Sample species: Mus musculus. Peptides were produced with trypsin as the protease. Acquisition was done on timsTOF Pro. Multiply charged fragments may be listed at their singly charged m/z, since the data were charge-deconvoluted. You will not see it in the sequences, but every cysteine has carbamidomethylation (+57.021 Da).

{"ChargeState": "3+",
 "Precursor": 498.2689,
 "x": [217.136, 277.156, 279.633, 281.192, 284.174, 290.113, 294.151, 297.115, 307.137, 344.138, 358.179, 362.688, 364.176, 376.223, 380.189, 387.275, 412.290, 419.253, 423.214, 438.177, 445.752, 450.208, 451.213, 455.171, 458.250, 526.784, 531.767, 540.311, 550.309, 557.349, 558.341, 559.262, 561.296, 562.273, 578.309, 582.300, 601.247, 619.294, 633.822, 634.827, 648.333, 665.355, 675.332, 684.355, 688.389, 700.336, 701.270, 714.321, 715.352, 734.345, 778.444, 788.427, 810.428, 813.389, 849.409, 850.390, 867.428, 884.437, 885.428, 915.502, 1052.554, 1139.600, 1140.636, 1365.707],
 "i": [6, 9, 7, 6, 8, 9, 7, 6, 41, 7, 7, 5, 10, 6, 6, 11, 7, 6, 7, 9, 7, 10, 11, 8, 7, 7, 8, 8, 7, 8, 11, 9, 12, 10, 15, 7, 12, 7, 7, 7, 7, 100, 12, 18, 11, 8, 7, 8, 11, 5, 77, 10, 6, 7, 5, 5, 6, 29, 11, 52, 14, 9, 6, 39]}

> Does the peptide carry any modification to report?
No.

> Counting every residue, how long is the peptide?
It has 12 residues.

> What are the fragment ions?
int. IY 277.156
b6^2 358.179
y3 387.275
int. PQSH 450.208
y7^2 458.250
y8^2 526.784
a5 550.309
y9-H2O^2 561.296
b5 578.309
y5-NH3 648.333
y5 665.355
b6 715.352
y6 778.444
b7-H2O 810.428
y7 915.502
y8 1052.554
y9 1139.600

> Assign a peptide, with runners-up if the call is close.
{"KPQSHHIYDLVR": "99%"}